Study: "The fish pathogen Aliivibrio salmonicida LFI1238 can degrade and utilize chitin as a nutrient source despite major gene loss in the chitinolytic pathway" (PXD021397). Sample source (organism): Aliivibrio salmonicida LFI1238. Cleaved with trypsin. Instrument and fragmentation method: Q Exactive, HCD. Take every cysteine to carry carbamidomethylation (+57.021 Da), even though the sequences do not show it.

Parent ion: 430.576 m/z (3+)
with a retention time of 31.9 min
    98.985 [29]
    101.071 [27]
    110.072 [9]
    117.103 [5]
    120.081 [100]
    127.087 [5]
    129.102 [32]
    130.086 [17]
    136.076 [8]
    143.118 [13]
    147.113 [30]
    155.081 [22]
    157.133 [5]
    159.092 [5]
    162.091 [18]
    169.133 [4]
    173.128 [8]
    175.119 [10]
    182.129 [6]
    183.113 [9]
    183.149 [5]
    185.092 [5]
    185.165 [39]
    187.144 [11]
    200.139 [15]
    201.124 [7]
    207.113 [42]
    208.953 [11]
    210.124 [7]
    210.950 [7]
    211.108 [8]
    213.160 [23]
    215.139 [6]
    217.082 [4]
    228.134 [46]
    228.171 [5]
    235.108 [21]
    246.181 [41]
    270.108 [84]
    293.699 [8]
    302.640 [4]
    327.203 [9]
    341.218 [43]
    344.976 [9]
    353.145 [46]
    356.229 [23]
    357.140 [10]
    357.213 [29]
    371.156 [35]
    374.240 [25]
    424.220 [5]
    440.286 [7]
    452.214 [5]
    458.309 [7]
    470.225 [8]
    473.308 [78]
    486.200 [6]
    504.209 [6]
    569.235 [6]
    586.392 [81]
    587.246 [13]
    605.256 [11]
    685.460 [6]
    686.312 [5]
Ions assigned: [(101.071, "immonium Q"), (120.081, "immonium F"), (127.087, "int(PG-CO)"), (129.102, "y1-H2O"), (130.086, "y1-NH3"), (147.113, "y1"), (155.081, "int(PG)"), (173.128, "int(TV-CO)"), (183.113, "int(TV-H2O)"), (185.092, "int(SP)"), (185.165, "int(VI-CO)"), (200.139, "int(VQ-CO)"), (201.124, "int(TV)"), (207.113, "a2"), (213.160, "int(VI)"), (217.082, "int(DT)"), (228.134, "int(VQ)"), (228.171, "y2-H2O"), (235.108, "b2"), (246.181, "y2"), (270.108, "int(PGD)"), (293.699, "y5^2+"), (327.203, "int(VQV)"), (341.218, "int(IVQ)"), (356.229, "y3-H2O"), (357.140, "int(SPGD)"), (357.213, "y3-NH3"), (371.156, "int(PGDT)"), (374.240, "y3"), (440.286, "int(VIVQ)"), (470.225, "int(PGDTV)"), (473.308, "y4"), (486.200, "b5-H2O"), (504.209, "b5"), (586.392, "y5"), (587.246, "b6-H2O"), (605.256, "b6"), (685.460, "y6"), (686.312, "b7-H2O")]
Potential peptides:
  FSPGDTVIVQVK [99%]
Molecular formula: C59H96N14O18; Calculated mass: 1288.7027 Da; Share of listed intensity explained: 80%; Cleavages seen: 8 of 11; Source protein: Large ribosomal subunit protein bL19 (rplS, B6EGC2); Residues: 20-31; Measured neutral mass: 1288.706 Da; Order taken from the database: F1-S2, P3-D5